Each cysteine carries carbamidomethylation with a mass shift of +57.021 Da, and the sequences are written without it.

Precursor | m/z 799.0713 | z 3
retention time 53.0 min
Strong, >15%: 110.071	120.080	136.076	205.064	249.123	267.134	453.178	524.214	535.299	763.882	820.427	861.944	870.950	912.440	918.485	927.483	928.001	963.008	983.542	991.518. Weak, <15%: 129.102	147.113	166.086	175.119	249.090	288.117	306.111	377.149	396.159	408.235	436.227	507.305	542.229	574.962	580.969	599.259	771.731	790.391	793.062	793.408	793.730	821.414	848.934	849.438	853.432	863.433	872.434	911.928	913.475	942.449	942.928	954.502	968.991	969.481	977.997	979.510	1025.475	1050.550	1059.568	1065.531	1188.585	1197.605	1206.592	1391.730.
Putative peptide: LGQHVPTLHPTSEELTIAGM(ox)TF
Est. probability: 99%
Mods: oxidation on M20
Chemical formula: C106H167N27O34S
Calculated mass: 2394.1889 Da
Error: +1.3 ppm
Intensity explained: 63%
Bonds covered: 11 of 21
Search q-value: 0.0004
Observed mass: 2394.192 Da
Cleavage: one end was not made by the enzyme
Peak annotations: 110.07 = H immonium, 120.08 = F immonium, 166.09 = y1, 205.06 = internal GM(ox), 249.09 = internal M(ox)T, 249.12 = y2-H2O, 267.13 = y2, 306.11 = internal GM(ox)T, 377.15 = internal AGM(ox)T, 396.16 = y3-H2O, 408.24 = a4, 436.23 = b4, 453.18 = y4-H2O, 507.31 = a5, 524.21 = y5-H2O, 535.30 = b5, 542.23 = y5, 763.88 = b14^2, 793.06 = prec-H2O^3, 820.43 = b15^2, 861.94 = b16-H2O^2, 870.95 = b16^2, 918.49 = b17-H2O^2, 927.48 = b17^2, 954.50 = b18-NH3^2, 963.01 = b18^2, 983.54 = b9, 991.52 = b19^2

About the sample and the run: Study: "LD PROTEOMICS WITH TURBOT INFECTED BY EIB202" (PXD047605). Sample source (organism): Scophthalmus maximus. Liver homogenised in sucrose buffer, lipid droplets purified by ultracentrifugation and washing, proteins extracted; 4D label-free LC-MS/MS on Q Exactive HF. The digest was prepared with trypsin. Spectra were acquired by HCD fragmentation; the instrument was Q Exactive HF.